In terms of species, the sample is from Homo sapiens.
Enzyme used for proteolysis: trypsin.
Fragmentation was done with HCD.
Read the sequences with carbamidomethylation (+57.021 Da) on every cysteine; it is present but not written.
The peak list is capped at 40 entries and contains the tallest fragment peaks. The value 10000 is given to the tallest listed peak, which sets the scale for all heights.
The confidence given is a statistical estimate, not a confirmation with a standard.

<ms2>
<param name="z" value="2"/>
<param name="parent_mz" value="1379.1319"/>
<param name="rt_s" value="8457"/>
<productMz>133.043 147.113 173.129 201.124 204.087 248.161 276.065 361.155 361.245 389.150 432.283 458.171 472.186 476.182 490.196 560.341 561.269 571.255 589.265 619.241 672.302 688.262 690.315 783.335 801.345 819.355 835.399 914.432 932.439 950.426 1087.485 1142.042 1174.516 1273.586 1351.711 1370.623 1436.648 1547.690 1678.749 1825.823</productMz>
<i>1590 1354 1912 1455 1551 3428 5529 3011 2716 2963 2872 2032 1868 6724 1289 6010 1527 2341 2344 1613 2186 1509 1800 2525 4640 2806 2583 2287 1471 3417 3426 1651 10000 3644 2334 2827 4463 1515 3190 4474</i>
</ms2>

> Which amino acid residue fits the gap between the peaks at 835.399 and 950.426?
The match is aspartate (D): gap 115.027, residue mass 115.027.

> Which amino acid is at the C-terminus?
Lysine (K)

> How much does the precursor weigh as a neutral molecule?
From (m/z − 1.00728) × 2 we get 2756.249 Da.

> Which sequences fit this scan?
1) SICDITEIFNQYVSHDCDGAALTK (confidence 99%)

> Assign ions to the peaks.
133.04: imm. C(cam), 147.11: y1, 173.13: a2, 201.12: b2, 248.16: y2, 276.07: int CD, 361.16: b3, 361.25: y3, 389.15: int ICD, 432.28: y4, 458.17: b4-18, 476.18: b4, 490.20: int CDIT, 560.34: y6, 561.27: a5, 571.26: b5-18, 589.27: b5, 672.30: b6-18, 690.32: b6, 801.35: b7-18, 819.36: b7, 835.40: y8, 914.43: b8-18, 932.44: b8, 950.43: y9, 1087.49: y10, 1174.52: y11, 1273.59: y12, 1370.62: precursor-17(2+), 1436.65: y13, 1547.69: y14-17, 1678.75: y15, 1825.82: y16

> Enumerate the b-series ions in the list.
b2, b3, b4, b5, b6, b7 and b8.